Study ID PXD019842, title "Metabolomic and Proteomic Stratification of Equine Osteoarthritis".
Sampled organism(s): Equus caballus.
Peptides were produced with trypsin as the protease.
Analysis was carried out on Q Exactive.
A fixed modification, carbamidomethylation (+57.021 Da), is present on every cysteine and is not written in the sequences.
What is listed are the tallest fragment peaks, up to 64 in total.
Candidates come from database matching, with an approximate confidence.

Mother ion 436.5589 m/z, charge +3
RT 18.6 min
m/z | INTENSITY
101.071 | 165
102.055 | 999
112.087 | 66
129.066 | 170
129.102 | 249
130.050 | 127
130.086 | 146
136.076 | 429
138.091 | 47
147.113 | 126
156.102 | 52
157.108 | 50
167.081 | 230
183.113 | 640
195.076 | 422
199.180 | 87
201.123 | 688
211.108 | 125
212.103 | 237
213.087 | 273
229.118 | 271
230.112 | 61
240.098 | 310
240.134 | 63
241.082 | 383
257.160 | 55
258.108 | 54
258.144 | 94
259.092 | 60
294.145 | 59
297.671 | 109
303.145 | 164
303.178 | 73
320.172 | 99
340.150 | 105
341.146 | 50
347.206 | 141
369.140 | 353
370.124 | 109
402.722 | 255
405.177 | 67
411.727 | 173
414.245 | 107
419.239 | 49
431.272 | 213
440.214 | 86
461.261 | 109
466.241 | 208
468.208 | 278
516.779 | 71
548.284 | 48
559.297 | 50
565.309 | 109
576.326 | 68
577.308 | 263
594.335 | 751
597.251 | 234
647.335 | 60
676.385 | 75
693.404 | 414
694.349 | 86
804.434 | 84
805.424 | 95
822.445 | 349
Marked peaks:
m/z 101.071: a1
m/z 102.055: immonium E
m/z 112.087: immonium R-NH3
m/z 129.102: y1-H2O
m/z 130.086: y1-NH3
m/z 136.076: immonium Y
m/z 138.091: y2 2+
m/z 147.113: y1
m/z 201.123: int(EV-CO)
m/z 211.108: int(EV-H2O)
m/z 229.118: int(EV)
m/z 230.112: a2
m/z 240.098: b2-H2O
m/z 241.082: b2-NH3
m/z 257.160: y2-H2O
m/z 258.108: b2
m/z 258.144: y2-NH3
m/z 259.092: int(EE)
m/z 297.671: y4 2+
m/z 320.172: int(YR)
m/z 347.206: y5 2+
m/z 369.140: b3-H2O
m/z 370.124: b3-NH3
m/z 402.722: y6-H2O 2+
m/z 411.727: y6 2+
m/z 414.245: y3-NH3
m/z 419.239: int(VYR)
m/z 431.272: y3
m/z 461.261: y7 2+
m/z 468.208: b4-H2O
m/z 516.779: y8-H2O 2+
m/z 548.284: int(EVYR)
m/z 576.326: y4-H2O
m/z 577.308: y4-NH3
m/z 594.335: y4
m/z 597.251: b5-H2O
m/z 693.404: y5
m/z 804.434: y6-H2O
m/z 805.424: y6-NH3
m/z 822.445: y6
ID: QEEVEVYRQK
Est. probability: 99%
Formula: C56H90N16O20
Monoisotopic mass: 1306.6517 Da
Matched intensity: 71%
Bond coverage: 8 of 9
Protein: Apolipoprotein A-I (APOA1, A0A9L0RR06)
Measured neutral mass: 1306.655 Da
Termini: one end was not made by the enzyme
Order not shown by the fragments: Q1-E2